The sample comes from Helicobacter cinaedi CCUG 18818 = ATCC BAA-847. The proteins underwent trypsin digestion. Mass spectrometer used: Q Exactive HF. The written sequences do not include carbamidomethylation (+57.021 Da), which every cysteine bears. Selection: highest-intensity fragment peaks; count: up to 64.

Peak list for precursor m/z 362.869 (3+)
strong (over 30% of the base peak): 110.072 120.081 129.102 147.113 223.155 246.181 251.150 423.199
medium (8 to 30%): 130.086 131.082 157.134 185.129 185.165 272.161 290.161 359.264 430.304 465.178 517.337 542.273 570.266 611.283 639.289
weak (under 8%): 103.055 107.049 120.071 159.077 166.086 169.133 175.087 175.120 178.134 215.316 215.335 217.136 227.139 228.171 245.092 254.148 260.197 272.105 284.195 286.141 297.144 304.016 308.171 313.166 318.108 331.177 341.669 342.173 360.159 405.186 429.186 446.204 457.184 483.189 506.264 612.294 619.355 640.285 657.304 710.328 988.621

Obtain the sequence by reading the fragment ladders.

Taking the precursor at m/z 362.869 with its charge of 3+, we get a neutral mass of 1085.585 Da.

y series, read from the C-terminus, beginning at water plus a proton (19.018):
y1 147.113: +128.095 = K
y2 246.181: +99.068 = V
y3 359.264: +113.083 = L/I
y4 430.304: +71.040 = A
y5 517.337: +87.033 = S
What is left from the last y ion to MH+: 569.26 = unidentified residues

b series | from N-terminus | start H+ (1.007):
b2 251.150: +250.143 = a gap that could be H + L/I
b3 308.171: +57.021 = G
b4 423.199: +115.028 = D
b5 570.266: +147.067 = F
b6 657.304: +87.038 = S

Combined: [250.143]GDFSALVK. These steps give only the mass of each gap. Each L may be isoleucine.

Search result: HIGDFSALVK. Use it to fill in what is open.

250.143: HI, 250.143 by calculation
Its calculated mass is 1085.587 Da, and the precursor gives 1085.585.

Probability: 99%
Fragment matches: immonium F = 120.08; b4 = 423.20; y1 = 147.11; a2 = 223.16; y1-H2O = 129.10; y2 = 246.18; immonium H = 110.07; b2 = 251.15; y4 = 430.30; y1-NH3 = 130.09; b5 = 570.27; y3 = 359.26; a5 = 542.27; y5 = 517.34; internal AL = 185.13; internal AL-CO = 157.13; internal SAL = 272.16; b6-H2O = 639.29; b3-H2O = 290.16; internal SA-CO = 131.08; b3 = 308.17; internal SA = 159.08; b6 = 657.30; y2-H2O = 228.17; internal ALV = 284.20; b4-H2O = 405.19; internal IGD = 286.14; b7-H2O = 710.33; internal SAL-H2O = 254.15